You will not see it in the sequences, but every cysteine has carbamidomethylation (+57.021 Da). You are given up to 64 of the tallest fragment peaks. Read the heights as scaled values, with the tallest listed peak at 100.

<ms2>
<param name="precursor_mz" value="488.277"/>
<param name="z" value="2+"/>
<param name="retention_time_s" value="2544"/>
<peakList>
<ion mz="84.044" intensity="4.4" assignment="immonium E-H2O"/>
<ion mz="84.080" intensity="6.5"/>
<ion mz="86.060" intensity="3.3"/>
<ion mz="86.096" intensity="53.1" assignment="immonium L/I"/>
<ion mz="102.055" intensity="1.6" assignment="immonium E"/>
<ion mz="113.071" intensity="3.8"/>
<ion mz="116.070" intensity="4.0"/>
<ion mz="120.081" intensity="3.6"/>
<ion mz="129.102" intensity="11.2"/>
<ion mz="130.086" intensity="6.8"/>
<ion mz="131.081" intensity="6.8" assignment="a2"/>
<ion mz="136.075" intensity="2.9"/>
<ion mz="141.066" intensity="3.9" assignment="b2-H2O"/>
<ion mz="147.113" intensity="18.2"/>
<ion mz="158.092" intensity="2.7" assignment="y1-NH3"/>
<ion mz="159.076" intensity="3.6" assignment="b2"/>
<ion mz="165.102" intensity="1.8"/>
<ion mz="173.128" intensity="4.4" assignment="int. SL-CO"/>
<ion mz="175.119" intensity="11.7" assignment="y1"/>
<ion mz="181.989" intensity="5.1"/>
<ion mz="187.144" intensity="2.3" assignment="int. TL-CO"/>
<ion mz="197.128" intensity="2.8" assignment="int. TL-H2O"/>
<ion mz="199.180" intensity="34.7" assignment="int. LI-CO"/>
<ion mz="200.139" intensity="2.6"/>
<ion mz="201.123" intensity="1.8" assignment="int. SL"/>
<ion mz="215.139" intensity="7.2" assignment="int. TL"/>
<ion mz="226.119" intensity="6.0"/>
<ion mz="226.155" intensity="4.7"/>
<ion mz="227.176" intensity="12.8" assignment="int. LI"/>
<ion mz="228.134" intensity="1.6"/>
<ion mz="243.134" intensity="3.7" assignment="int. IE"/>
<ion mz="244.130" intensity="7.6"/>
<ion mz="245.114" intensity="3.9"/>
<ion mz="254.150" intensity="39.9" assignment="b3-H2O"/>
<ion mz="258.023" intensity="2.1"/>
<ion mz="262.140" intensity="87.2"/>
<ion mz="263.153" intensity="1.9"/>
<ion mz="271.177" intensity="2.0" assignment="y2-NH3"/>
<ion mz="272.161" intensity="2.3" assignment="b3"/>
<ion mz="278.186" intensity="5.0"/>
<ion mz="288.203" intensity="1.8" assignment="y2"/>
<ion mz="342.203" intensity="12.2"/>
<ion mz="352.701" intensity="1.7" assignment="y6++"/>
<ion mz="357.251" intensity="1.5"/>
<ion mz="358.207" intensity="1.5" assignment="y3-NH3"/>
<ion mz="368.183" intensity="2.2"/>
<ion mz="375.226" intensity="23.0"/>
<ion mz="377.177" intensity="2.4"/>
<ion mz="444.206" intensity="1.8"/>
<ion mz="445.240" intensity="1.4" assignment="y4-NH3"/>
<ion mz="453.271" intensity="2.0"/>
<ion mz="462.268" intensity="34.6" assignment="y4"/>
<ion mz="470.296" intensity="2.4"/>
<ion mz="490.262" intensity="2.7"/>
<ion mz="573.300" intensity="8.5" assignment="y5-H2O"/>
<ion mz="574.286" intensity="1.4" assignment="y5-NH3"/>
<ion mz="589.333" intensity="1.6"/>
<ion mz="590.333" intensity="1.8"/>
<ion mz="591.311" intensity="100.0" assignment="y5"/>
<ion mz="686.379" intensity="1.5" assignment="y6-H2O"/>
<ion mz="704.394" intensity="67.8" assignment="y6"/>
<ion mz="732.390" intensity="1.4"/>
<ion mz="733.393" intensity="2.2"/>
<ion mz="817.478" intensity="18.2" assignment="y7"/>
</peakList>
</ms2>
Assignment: GTLIESSLR (99%)
Modified residues: none
Elemental formula: C41H74N12O15
Cleavages seen: 6 of 8
Neutral mass: 974.539 Da
Residues the ladder does not order: G1-T2

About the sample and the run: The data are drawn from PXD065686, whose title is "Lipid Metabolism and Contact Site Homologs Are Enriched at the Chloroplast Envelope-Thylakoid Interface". Sample from Lathyrus oleraceus. Sample conditions: material: chloroplast membrane fraction; extract: sucrose gradient membrane fraction, in-gel tryptic digest. Enzyme: trypsin. The experiment used Orbitrap Eclipse as its mass spectrometer.